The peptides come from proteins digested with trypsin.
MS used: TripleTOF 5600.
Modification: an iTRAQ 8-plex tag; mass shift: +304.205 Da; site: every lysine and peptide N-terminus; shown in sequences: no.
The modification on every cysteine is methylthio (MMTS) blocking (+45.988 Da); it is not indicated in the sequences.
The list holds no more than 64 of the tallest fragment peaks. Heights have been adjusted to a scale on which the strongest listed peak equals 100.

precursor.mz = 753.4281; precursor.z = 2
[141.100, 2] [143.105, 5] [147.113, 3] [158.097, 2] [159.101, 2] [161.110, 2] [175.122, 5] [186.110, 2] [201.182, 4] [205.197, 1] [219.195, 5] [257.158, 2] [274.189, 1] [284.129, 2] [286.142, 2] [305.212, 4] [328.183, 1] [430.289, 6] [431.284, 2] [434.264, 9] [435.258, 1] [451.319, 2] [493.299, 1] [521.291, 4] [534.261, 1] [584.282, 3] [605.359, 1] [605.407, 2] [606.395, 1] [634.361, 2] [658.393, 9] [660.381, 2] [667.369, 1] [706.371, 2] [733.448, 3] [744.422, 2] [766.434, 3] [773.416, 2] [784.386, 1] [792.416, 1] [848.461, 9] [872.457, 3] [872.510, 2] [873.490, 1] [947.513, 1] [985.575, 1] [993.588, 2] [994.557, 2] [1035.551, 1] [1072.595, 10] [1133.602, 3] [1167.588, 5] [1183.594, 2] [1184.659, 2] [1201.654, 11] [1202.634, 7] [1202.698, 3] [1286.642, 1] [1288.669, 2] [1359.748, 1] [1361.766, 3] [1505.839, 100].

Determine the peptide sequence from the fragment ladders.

In neutral form, the 2+ precursor at m/z 753.4281 has a mass of 1504.842 Da.

From a start of water plus a proton (19.018), the y ions read from the C-terminal end:
y1 175.122: +156.104 = R
y2 274.189: +99.067 = V
y? 658.393: +384.204 = a gap (residues unknown)
y? 773.416: +115.023 = D
y? 985.575: +212.159 = possibly L/I + V (order not shown)
y? 1072.595: +87.020 = S
The last y ion falls 433.25 short of MH+, which corresponds to E with the terminal +304.21

b ions, from the N-terminus, starting at a proton (1.007):
b1 434.264: +433.257 = E with the terminal +304.21
b2 521.291: +87.027 = S
b3 634.361: +113.070 = L/I
b4 733.448: +99.087 = V
b5 848.461: +115.013 = D
b? 1133.602: +285.141 = possibly E + R, or V + W (order not shown)
What remains between the final b ion and the whole peptide (MH+, less water)? 354.24 = a gap (residues unknown)

Given the precursor mass, the b ion at 1133.602 and the y ion at 274.189 break bonds that are 99.07 apart: V

Partial sequence: ESLVD[285.141 Da]VVR. Any L could be I.

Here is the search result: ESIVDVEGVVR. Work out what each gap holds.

VEG weighs 285.132, for the gap of 285.141.
Calculated mass 1504.840 Da; observed 1504.842 Da.

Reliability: 0.99
Peak labels:
175.122 y1
257.158 y2-NH3
274.189 y2
305.212 cleaved tag
434.264 b1
493.299 a2
521.291 b2
634.361 b3
658.393 y6
733.448 b4
744.422 precursor-H2O²⁺
773.416 y7
848.461 b5
985.575 y9
1072.595 y10
1133.602 b8